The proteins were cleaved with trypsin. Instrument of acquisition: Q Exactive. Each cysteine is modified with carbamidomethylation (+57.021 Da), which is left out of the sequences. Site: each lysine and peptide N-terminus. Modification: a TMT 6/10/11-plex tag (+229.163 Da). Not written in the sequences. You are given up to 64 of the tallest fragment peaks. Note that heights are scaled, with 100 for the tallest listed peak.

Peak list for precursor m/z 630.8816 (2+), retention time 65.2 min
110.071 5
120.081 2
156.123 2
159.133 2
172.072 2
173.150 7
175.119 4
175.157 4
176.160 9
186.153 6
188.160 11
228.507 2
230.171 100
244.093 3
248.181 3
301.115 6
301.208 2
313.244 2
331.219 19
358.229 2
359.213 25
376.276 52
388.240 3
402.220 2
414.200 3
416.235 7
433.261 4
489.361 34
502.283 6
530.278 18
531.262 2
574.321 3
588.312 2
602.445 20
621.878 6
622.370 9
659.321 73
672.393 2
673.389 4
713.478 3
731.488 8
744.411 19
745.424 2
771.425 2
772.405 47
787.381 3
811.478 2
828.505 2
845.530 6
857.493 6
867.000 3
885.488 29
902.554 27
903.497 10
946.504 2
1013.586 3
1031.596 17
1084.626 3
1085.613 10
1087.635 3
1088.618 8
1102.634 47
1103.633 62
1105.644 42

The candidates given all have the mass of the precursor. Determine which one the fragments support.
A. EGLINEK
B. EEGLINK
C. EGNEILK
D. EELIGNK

The answer is C. Matches (b and y ions) = 6 for A, 4 for B, 12 for C and 4 for D.

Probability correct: 0.99
Matched peaks: 172.072 -> int(GN); 230.171 -> intact tag; 244.093 -> int(NE); 301.115 -> int(GNE); 331.219 -> a1; 359.213 -> b1; 376.276 -> y1; 388.240 -> a2; 414.200 -> int(GNEI); 416.235 -> b2; 489.361 -> y2; 502.283 -> a3; 530.278 -> b3; 602.445 -> y3; 621.878 -> precursor-18(2+); 622.370 -> precursor-17(2+); 659.321 -> b4; 713.478 -> y4-18; 731.488 -> y4; 744.411 -> a5; 772.405 -> b5; 828.505 -> y5-17; 845.530 -> y5; 857.493 -> a6; 885.488 -> b6; 902.554 -> y6